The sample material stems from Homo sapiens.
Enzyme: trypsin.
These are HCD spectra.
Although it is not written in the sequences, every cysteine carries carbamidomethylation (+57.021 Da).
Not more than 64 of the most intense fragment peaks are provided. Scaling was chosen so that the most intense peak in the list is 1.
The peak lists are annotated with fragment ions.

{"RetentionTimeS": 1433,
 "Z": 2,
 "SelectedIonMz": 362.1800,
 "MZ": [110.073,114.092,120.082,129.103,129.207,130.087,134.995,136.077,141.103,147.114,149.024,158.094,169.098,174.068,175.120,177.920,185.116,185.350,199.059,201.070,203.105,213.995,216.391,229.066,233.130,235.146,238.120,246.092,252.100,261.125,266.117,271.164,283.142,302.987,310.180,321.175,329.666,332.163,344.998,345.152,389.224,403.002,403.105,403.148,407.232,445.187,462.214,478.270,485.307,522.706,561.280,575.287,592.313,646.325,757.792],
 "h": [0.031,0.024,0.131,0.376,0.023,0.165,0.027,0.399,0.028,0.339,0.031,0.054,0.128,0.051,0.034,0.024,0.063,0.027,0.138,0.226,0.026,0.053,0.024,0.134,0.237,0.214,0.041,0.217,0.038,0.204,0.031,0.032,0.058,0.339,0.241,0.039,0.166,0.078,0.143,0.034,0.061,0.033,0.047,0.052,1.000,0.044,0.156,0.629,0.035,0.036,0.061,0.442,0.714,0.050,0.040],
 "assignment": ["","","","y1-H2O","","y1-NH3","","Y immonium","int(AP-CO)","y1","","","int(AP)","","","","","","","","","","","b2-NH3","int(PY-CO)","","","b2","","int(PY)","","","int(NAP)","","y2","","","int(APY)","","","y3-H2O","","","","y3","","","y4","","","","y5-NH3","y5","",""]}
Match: MNAPYK, almost certain
Modifications: none
Molecular formula: C32H50N8O9S
Calculated mass: 722.3421 Da
Error: +4.6 ppm
Matched intensity: 68%
Protein match: Zinc finger protein 202 (ZNF202, O95125)
Precursor neutral mass: 722.345 Da
Order not fixed by the main ion series: none